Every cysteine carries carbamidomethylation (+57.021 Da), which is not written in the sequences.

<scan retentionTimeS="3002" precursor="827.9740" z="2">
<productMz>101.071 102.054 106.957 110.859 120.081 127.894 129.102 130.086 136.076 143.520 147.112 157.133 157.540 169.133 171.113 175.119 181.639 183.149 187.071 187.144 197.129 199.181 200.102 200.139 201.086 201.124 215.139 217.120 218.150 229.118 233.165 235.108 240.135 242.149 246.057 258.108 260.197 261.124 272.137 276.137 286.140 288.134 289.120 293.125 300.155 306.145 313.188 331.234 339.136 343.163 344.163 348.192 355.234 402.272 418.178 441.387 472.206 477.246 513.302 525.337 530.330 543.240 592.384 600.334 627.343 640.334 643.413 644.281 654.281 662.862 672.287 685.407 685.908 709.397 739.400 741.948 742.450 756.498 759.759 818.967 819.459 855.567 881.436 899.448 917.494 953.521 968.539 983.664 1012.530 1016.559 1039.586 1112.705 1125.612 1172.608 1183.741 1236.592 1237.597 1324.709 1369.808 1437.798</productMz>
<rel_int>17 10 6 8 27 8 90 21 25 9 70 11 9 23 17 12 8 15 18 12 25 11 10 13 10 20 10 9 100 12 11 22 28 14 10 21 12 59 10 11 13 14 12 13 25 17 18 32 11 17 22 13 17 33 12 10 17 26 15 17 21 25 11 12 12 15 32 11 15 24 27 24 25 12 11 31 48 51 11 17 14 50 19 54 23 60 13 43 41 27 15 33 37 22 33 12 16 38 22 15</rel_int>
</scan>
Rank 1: GDLGEAEKVLLQAIAK (weak, 50%); GDIGEAEKVLLQAIAK (weak, 50%)
The sequence fits with Ile and with Leu.
Observed mass: 1653.933 Da
Peak annotations (best match): immonium Q at 101.071 | immonium E at 102.054 | y1-H2O at 129.102 | y1-NH3 at 130.086 | y1 at 147.112 | int LG at 171.113 | int GE at 187.071 | int QA at 200.102 | y2-H2O at 200.139 | int EA at 201.086 | y2-NH3 at 201.124 | y2 at 218.150 | int DL at 229.118 | int LQ at 242.149 | int GEA at 258.108 | b3 at 286.140 | int LGE at 300.155 | int LQA at 313.188 | y3 at 331.234 | b4 at 343.163 | int LLQ at 355.234 | y4 at 402.272 | b5 at 472.206 | y5-NH3 at 513.302 | y5 at 530.330 | b6 at 543.240 | b12^2 at 627.343 | y6 at 643.413 | b13^2 at 662.862 | b7 at 672.287 | y13^2 at 685.407 | y13^2+i at 685.908 | y14^2 at 741.948 | y14^2+i at 742.450 | y7 at 756.498 | parent-H2O^2 at 818.967 | parent-NH3^2 at 819.459 | y8 at 855.567 | b9-H2O at 881.436 | b9 at 899.448 | y9 at 983.664 | b10 at 1012.530 | y10 at 1112.705 | b11 at 1125.612 | y11 at 1183.741 | b13 at 1324.709 | y13 at 1369.808 | b14 at 1437.798

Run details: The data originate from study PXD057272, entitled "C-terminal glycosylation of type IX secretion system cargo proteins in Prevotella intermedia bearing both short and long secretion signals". The sample was taken from Prevotella intermedia ATCC 25611 = DSM 20706. Sample details: strain: ATCC 25611; medium: brain-heart infusion and tryptic soy broth with hemin, vitamin K and cysteine; time: 24 h growth. Protease: trypsin. Mass spectrometer: Orbitrap Fusion Lumos.